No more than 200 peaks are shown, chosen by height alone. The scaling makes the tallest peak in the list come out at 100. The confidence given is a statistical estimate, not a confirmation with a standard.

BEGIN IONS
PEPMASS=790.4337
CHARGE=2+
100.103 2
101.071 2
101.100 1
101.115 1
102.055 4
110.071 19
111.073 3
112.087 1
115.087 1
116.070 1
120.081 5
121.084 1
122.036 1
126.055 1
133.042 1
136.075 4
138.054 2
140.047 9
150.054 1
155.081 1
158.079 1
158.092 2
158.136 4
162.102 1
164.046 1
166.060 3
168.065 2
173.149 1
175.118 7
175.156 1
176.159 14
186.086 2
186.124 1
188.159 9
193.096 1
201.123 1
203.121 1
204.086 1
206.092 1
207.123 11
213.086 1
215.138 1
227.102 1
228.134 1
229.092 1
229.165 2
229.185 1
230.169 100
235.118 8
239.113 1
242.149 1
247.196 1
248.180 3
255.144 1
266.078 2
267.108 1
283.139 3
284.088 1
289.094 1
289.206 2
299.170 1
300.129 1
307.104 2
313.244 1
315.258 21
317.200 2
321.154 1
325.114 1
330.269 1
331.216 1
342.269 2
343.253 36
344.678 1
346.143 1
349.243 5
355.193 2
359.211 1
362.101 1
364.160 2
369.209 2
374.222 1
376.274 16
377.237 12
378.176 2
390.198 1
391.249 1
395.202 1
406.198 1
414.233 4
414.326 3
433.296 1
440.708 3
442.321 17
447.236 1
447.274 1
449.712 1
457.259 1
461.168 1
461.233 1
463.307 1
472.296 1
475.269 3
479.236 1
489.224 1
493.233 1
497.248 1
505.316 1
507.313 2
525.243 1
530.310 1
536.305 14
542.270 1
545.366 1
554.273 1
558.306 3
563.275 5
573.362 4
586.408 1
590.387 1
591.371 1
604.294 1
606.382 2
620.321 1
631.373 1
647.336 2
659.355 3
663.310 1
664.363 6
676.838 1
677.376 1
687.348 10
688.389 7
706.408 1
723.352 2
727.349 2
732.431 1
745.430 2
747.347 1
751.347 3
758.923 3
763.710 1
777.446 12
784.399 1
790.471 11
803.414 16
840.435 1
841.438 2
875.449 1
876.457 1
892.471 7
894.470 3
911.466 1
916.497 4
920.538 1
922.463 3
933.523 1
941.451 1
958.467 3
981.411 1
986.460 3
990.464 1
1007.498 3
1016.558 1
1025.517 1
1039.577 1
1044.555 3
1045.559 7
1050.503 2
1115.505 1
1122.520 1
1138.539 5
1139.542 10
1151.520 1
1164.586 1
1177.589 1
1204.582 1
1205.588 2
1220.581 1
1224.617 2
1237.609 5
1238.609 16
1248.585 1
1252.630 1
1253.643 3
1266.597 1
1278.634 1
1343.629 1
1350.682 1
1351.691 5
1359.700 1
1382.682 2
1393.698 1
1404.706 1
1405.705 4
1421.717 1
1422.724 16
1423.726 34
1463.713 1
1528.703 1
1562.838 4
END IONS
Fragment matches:
mz,ion
101.071,immonium Q
133.042,immonium C(cam)
230.169,intact tag
315.258,a1
343.253,b1
346.143,internal VMD
362.101,internal MDD
376.274,y1
414.326,a2
442.321,b2
461.168,internal VMDD
536.305,y2
545.366,a3
573.362,b3
647.336,y3-NH3
664.363,y3
688.389,b4
777.446,y4
803.414,b5
875.449,y5-NH3
876.457,y5-NH3 13C
892.471,y5
916.497,b6
990.464,y6-NH3
1007.498,y6
1016.558,a7
1044.555,b7
1138.539,y7
1204.582,b8
1220.581,y8-NH3
1237.609,y8
Top candidate: [TMT6plex]-IVMDDLQC[Carbamidomethyl]K[TMT6plex]
Est. probability: 99%
Modified residues: a TMT 6/10/11-plex tag on the N-terminus, carbamidomethylation on C8 and a TMT 6/10/11-plex tag on K9; Explained intensity: 41%; Bond coverage: 8 of 8; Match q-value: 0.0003; Protein: SRCR domain-containing protein (NEMVEDRAFT_v1g43311, A7SUV4); Residues: 64-72; Protein's organism: Nematostella vectensis

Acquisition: Taxon: Nematostella vectensis. Sample details: material: decellularized mesoglea (extracellular matrix). The digesting enzyme was trypsin. The mass spectrometer used for acquisition was Q Exactive.